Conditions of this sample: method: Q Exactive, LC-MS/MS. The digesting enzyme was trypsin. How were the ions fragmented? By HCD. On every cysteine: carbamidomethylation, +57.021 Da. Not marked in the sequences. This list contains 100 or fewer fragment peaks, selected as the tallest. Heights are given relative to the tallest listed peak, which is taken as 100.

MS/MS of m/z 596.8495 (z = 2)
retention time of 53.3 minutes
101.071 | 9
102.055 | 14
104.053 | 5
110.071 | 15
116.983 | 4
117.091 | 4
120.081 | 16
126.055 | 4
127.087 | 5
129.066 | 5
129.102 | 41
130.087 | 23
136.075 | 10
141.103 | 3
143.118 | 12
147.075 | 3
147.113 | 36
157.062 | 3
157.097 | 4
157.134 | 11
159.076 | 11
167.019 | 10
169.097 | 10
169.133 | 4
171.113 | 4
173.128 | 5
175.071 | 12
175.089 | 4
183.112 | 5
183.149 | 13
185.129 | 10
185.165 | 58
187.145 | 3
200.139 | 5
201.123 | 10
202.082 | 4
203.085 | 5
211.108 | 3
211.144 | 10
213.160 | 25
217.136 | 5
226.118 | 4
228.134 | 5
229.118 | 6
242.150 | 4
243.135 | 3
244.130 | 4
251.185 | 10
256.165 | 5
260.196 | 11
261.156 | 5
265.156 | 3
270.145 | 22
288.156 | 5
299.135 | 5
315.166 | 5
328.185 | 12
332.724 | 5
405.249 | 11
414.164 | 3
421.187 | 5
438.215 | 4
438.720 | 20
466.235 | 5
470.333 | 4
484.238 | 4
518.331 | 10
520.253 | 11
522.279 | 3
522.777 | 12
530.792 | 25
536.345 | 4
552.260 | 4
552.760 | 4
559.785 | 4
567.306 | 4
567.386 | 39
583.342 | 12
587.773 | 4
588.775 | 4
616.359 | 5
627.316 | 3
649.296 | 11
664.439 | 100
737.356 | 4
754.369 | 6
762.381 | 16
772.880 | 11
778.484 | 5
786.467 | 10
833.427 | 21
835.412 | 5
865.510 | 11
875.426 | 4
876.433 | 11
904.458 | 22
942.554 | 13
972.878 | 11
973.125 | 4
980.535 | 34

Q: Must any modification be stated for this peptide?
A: Yes, modified as follows: deamidation on N3.

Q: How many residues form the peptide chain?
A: Residues: 11.

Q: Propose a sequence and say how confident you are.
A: VLN(deam)SNPPPIIK
Posterior probability: 0.99
Other candidates: none close

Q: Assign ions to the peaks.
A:
| m/z | ion |
|---|---|
| 664.439 | y6 |
| 185.165 | a2 |
| 129.102 | y1-H2O |
| 567.386 | y5 |
| 147.113 | y1 |
| 980.535 | y9 |
| 213.160 | b2 |
| 130.087 | y1-NH3 |
| 328.185 | b3 |
| 865.510 | y8 |
| 405.249 | PPPI internal |
| 260.196 | y2 |
| 518.331 | PPPII internal |
| 778.484 | y7 |
| 299.135 | SNP internal |
| 332.724 | y6^2 |
| 470.333 | y4 |
| 414.164 | N(deam)SNP internal |

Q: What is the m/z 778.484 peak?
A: The annotation at m/z 778.484 is y7, which stands for the last 7 residues (NPPPIIK), charge 1+.